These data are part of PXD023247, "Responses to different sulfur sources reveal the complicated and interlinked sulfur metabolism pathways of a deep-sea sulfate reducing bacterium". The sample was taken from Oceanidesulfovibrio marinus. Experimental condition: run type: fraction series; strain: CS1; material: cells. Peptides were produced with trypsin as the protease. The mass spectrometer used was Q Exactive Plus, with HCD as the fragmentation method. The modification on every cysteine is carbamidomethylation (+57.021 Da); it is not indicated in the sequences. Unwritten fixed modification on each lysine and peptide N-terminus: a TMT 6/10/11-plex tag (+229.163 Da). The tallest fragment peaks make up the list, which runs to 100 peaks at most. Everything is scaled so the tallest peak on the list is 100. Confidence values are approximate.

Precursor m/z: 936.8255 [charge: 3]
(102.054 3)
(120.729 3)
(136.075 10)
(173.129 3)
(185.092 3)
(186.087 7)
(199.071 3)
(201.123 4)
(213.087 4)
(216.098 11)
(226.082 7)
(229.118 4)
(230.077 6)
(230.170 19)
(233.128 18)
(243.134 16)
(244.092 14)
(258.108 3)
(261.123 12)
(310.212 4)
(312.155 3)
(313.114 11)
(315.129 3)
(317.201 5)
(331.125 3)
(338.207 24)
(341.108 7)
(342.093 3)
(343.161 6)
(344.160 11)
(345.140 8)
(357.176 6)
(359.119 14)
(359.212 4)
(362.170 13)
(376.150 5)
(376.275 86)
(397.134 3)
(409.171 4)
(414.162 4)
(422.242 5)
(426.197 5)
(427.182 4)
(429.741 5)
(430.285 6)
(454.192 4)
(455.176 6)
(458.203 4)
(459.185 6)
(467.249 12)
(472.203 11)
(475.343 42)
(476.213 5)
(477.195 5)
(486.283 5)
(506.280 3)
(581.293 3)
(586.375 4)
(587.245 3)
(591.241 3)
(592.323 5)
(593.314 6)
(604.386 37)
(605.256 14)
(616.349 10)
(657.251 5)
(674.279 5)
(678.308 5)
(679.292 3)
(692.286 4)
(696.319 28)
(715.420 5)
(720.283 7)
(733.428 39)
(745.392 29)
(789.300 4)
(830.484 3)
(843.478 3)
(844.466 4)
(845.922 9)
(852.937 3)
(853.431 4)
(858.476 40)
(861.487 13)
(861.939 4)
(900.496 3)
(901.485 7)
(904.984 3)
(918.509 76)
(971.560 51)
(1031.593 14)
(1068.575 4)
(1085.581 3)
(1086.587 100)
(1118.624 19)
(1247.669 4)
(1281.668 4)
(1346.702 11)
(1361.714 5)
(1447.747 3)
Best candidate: SLGEELIDPYTNESLGQEEVK
Match confidence: firm
Formula: C117[13C]8H200N26[15N]2O44
Monoisotopic mass: 2807.4482 Da
Mass error: +2.3 ppm
Bond coverage: 18 of 20
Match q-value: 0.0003
Order taken from the database: G3-E4, P9-Y10
Peak identities: 376.275 = y1; 475.343 = y2; 604.386 = y3; 733.428 = y4; 861.487 = y5; 918.509 = y6; 1031.593 = y7; 1118.624 = y8; 1247.669 = y9; 1361.714 = y10; 861.939 = y13++; 317.201 = b1; 430.285 = b2; 616.349 = b4; 745.392 = b5; 858.476 = b6; 971.560 = b7; 1086.587 = b8; 1346.702 = b10; 1447.747 = b11; 586.375 = y3-H2O; 715.420 = y4-H2O; 843.478 = y5-H2O; 844.466 = y5-NH3; 422.242 = y5-H2O++; 900.496 = y6-H2O; 901.485 = y6-NH3; 852.937 = y13-H2O++; 853.431 = y13-NH3++; 1068.575 = b8-H2O; 830.484 = a6; 173.129 = int(SL-CO); 185.092 = int(DP-CO); 186.087 = int(GQ); 201.123 = int(SL); 213.087 = int(DP); 216.098 = int(TN); 226.082 = int(NE-H2O); 229.118 = int(ID); 233.128 = int(PY-CO); 243.134 = int(EL); 244.092 = int(NE); 258.108 = int(QE); 261.123 = int(PY); 313.114 = int(NES-H2O); 315.129 = int(GQE); 331.125 = int(NES); 344.160 = int(PYT-H2O); 345.140 = int(TNE); 362.170 = int(PYT); 376.150 = int(DPY); 476.213 = int(PYTN); 477.195 = int(DPYT); 605.256 = int(PYTNE); 692.286 = int(PYTNES); 102.054 = Imm-E; 136.075 = Imm-Y; 230.170 = cleaved tag